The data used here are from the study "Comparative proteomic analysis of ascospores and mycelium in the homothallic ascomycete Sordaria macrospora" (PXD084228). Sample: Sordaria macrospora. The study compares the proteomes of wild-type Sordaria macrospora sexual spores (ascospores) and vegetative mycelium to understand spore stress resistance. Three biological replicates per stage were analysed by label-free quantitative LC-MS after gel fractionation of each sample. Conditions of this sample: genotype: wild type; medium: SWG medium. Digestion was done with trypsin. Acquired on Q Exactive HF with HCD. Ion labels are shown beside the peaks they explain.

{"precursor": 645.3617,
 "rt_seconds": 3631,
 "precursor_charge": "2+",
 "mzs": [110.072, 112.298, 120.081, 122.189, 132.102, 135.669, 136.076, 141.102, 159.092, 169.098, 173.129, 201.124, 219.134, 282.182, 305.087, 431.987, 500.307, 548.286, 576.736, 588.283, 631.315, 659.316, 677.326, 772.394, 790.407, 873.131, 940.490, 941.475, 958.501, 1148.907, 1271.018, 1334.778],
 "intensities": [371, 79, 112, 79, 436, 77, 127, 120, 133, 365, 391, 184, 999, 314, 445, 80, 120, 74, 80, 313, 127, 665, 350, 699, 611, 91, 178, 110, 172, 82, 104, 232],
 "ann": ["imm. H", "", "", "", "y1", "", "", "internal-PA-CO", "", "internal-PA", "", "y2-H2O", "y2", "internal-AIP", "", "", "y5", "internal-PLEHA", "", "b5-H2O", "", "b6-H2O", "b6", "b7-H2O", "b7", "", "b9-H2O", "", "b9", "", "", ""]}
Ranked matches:
- EPLEHAIPALSL [90%]
Modifications: none | Mass error: +4.8 ppm | Explained intensity: 72% | Cleavages seen: 5 of 11 | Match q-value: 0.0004 | Taxon: Sordaria macrospora | Precursor neutral mass: 1288.709 Da